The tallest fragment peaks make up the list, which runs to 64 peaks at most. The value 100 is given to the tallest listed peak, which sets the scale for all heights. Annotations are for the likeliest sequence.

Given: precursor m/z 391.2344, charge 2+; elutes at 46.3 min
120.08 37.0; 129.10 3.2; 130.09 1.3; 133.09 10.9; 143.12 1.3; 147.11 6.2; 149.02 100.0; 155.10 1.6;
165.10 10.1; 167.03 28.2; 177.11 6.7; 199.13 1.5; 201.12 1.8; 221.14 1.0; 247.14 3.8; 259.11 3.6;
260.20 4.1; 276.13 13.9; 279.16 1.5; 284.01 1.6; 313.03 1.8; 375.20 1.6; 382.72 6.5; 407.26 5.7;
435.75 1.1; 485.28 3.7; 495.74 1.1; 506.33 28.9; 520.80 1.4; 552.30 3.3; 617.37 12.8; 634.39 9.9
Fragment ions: 120.08: imm. F, 129.10: y1-H2O, 130.09: y1-NH3, 147.11: y1, 247.14: internal VF, 259.11: b2-NH3, 260.20: y2, 276.13: b2, 375.20: b3, 382.72: precursor-NH3²⁺, 407.26: y3, 506.33: y4, 617.37: y5-NH3, 634.39: y5
Proposed peptide: FQVFLK [99%]
Modified residues: none
Chemical formula: C40H60N8O8
Share of listed intensity explained: 44%
Organism: Homo sapiens
Observed mass: 780.454 Da

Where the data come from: The sample material stems from Homo sapiens. Digestion of the proteins employed trypsin. The peptide ions were fragmented by HCD.